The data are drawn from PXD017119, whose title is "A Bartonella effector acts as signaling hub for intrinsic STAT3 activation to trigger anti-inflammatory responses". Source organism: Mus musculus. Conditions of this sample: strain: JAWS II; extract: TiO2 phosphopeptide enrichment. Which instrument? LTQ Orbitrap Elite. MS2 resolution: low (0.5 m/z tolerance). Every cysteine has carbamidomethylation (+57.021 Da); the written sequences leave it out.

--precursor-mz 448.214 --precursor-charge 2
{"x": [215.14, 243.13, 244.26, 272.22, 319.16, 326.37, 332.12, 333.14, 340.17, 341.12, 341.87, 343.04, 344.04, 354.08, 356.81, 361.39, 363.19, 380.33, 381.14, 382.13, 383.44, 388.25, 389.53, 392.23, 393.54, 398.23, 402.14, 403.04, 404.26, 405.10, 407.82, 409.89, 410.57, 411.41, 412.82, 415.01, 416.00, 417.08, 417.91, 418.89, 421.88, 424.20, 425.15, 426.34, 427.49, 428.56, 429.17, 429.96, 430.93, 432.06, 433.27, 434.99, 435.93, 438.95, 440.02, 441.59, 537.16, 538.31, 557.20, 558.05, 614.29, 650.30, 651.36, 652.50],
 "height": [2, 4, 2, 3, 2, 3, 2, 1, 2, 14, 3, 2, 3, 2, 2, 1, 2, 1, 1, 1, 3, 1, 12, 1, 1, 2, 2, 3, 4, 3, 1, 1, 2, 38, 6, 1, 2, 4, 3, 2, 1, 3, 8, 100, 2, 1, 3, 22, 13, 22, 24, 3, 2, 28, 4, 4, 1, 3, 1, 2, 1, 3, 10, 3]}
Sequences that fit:
* ELEPS(+79.97)LK | probable
Calculated mass: 894.4100 Da
Cleavages seen: 0 of 6
Measured neutral mass: 894.413 Da
Peak labels: 215.14 (a2), 426.34 (y4-H3PO4), 427.49 (y4-H3PO4+i), 538.31 (b5-H3PO4), 651.36 (b6-H3PO4), 652.50 (b6-H3PO4+i)